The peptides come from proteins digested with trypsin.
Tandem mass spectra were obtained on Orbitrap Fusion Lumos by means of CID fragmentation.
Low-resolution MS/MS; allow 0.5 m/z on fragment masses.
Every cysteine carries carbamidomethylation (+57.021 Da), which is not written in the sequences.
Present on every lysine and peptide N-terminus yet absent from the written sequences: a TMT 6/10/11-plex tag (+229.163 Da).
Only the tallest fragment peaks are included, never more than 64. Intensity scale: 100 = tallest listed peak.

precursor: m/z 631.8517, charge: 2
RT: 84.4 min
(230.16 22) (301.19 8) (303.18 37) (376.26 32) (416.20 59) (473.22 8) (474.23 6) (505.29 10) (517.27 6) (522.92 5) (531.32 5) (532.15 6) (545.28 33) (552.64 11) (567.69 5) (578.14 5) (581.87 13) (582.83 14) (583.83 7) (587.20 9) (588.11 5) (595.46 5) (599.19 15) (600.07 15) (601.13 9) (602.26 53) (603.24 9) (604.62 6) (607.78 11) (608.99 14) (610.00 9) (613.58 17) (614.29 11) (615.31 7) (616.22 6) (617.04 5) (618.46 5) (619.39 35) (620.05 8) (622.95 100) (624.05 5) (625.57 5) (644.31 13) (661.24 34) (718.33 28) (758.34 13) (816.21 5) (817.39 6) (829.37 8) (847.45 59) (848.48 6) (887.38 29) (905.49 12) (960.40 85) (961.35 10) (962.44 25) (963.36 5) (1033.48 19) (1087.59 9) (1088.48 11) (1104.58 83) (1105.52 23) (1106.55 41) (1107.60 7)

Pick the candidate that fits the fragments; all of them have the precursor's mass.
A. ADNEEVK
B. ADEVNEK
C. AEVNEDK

It is B, ADEVNEK. Matched b and y fragment ions: 7 for A, 12 for B and 5 for C.

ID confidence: confident
Assigned peaks: b1 at 301.19 | y1 at 376.26 | b2 at 416.20 | y2 at 505.29 | a3 at 517.27 | b3 at 545.28 | y3-NH3 at 602.26 | y3-NH3 isotope at 603.24 | y3 at 619.39 | prec-H2O^2 at 622.95 | b4 at 644.31 | y4 at 718.33 | b5 at 758.34 | y5-H2O at 829.37 | y5 at 847.45 | y5 isotope at 848.48 | b6 at 887.38 | y6 at 962.44 | y6 isotope at 963.36